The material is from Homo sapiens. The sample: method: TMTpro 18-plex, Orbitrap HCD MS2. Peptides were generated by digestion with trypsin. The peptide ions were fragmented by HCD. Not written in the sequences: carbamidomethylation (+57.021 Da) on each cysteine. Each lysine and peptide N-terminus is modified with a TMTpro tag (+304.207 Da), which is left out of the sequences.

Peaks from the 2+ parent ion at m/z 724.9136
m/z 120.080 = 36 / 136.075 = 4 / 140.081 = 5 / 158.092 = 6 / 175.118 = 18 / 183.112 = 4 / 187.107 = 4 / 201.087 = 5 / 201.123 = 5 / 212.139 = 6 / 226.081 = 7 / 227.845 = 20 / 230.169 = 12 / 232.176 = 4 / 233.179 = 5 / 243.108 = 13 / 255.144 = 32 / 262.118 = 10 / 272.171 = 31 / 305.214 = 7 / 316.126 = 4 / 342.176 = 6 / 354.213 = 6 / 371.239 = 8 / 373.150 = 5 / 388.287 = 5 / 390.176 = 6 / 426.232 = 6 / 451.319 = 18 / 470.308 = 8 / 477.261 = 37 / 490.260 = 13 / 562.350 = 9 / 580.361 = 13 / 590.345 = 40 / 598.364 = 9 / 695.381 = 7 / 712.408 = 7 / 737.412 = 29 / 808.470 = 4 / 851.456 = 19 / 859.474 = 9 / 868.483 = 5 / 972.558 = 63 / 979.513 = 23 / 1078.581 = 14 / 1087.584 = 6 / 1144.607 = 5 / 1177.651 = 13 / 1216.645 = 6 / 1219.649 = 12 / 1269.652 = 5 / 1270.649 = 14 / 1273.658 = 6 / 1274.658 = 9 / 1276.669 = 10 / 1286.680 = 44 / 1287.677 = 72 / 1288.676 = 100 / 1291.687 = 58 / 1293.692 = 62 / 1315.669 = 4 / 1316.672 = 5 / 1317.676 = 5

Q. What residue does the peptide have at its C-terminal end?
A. R (arginine).

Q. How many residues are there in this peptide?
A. Residue count: 10.

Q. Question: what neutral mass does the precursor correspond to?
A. That works out to 1447.813 Da: (m/z − 1.00728) × 2.

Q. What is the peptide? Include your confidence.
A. GDIFNQVVPR (0.99)

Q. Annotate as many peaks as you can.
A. y1 (175.118); y2 (272.171); y3 (371.239); y4 (470.308); y5 (598.364); y6 (712.408); y7 (859.474); y8 (972.558); y9 (1087.584); b2 (477.261); b3 (590.345); b4 (737.412); b5 (851.456); b6 (979.513); b7 (1078.581); b8 (1177.651); y1-NH3 (158.092); y2-NH3 (255.144); y3-NH3 (354.213); y6-NH3 (695.381); a3 (562.350); int NQ (243.108); int FN (262.118); int NQV (342.176); int FNQ (390.176); imm F (120.080); cleaved tag (305.214)

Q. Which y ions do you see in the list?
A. y1, y2, y3, y4, y5, y6, y7, y8 and y9.

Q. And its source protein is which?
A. NAD-dependent protein deacetylase sirtuin-1 (SIRT1, Q96EB6), residues 385 to 394.

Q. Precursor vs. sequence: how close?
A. +1.3 ppm, based on a calculated m/z of 724.9127.

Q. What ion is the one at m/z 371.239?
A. The signal at m/z 371.239 corresponds to y3, namely the last 3 residues (VPR), charge 1+.